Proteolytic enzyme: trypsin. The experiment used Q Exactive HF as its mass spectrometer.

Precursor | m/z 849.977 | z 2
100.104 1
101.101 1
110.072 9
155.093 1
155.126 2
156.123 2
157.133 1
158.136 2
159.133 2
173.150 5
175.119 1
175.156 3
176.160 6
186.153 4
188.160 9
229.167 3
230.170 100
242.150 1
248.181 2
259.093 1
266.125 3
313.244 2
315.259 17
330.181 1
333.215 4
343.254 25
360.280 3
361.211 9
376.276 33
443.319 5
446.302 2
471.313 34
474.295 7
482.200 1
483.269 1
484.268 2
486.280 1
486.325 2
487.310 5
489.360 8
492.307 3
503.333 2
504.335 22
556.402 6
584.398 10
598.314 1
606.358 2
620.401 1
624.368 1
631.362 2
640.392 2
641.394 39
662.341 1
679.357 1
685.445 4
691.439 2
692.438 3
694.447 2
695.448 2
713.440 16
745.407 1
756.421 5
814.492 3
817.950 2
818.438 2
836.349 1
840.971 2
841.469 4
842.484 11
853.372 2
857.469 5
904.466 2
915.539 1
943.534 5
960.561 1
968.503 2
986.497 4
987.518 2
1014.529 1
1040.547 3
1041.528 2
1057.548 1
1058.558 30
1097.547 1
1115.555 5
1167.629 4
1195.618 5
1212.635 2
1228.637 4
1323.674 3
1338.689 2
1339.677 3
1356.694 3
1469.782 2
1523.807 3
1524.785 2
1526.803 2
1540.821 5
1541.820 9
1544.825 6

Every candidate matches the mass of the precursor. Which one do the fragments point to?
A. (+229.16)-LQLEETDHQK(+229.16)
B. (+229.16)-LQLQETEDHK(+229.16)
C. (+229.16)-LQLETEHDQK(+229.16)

Best fit: A
Matching the b and y ions to the spectrum gives 19 for A, 9 for B and 17 for C.

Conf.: very high
Assigned peaks: whole tag (230.170) | y3 (641.394) | b2 (471.313) | y1 (376.276) | b7 (1058.558) | b1 (343.254) | y2 (504.335) | a1 (315.259) | b4 (713.440) | b5 (842.484) | b3 (584.398) | Imm-H (110.072) | a3 (556.402) | a2 (443.319) | b8 (1195.618) | y4 (756.421) | y5 (857.469) | y7 (1115.555) | y2-NH3 (487.310) | b6 (943.534) | a4 (685.445) | y8 (1228.637) | a8 (1167.629) | precursor-NH3 2+ (841.469) | internal-HQ (266.125) | y9-NH3 (1339.677) | a5 (814.492) | b9 (1323.674) | b7-H2O (1040.547) | y9 (1356.694) | y2-H2O (486.325) | precursor-H2O 2+ (840.971) | b7-NH3 (1041.528) | y6-H2O (968.503) | y9-H2O (1338.689) | internal-TDHQ (482.200) | a6 (915.539) | internal-QL (242.150) | b9 2+ (662.341) | y7-H2O (1097.547) | internal-EE (259.093) | b8 2+ (598.314) | y3-NH3 (624.368)